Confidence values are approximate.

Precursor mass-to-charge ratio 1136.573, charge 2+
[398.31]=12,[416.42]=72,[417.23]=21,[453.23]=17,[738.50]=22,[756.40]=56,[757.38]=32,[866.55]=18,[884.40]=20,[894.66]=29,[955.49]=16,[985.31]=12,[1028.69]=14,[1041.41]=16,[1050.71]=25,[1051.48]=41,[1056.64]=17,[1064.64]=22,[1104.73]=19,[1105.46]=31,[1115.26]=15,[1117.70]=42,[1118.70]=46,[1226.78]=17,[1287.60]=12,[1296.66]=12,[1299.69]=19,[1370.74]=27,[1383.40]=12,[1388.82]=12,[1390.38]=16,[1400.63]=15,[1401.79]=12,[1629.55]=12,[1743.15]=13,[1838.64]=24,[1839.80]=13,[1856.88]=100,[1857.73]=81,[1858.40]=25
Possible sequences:
* TAGPSAGTSAASSVTAAKPQDPATK, probability 90%
Modified residues: none
Formula: C94H158N28O37
Calculated monoisotopic mass: 2271.1343 Da
Share of listed intensity explained: 58%
From protein: LsmAD domain-containing protein (M408DRAFT_149333, A0A0C2XW96)
Fragment matches: [(416.42, "y4"), (756.40, "y7"), (884.40, "y8"), (955.49, "y9"), (1226.78, "y12"), (1400.63, "y14"), (894.66, "y19 2+"), (1050.71, "y23 2+"), (1388.82, "b17"), (1856.88, "b21"), (398.31, "y4-H2O"), (738.50, "y7-H2O"), (1296.66, "y13-NH3"), (1299.69, "b16-H2O"), (1370.74, "b17-H2O"), (417.23, "y4 isotope"), (757.38, "y7 isotope"), (1401.79, "y14 isotope"), (1857.73, "b21 isotope")]

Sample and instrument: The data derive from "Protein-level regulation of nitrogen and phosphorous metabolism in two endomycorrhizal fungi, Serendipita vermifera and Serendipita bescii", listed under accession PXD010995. Species sampled: Serendipita vermifera MAFF 305830. Sample conditions: method: 2D LC-MS/MS, LTQ Orbitrap. Cleavage enzyme: trypsin. Fragment tolerance: 0.5 m/z.